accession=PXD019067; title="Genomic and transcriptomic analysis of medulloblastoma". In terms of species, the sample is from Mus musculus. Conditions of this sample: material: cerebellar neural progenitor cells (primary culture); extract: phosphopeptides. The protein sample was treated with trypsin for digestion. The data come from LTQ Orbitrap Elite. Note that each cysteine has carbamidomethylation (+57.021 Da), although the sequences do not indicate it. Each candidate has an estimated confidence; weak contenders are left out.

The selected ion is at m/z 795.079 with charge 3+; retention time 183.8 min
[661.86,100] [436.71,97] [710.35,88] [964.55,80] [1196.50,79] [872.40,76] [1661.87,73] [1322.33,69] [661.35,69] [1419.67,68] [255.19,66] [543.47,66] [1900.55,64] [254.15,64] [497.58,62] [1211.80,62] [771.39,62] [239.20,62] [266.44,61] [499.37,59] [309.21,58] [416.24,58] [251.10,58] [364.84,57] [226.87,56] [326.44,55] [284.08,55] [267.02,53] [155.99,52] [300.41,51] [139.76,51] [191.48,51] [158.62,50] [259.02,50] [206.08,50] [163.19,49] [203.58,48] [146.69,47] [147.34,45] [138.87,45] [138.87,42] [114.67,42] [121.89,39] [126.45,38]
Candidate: EGVLGQVPLAPPQPGAPPS(ph)PAPAR (0.60)
Precursor neutral mass: 2382.215 Da
Identified fragments:
ion	m/z
y8	872.40
y8 2+	436.71
y14	1419.67
y14 2+	710.35
b10	964.55
y14-H3PO4 2+	661.35
y14-H3PO4 2+ isotope	661.86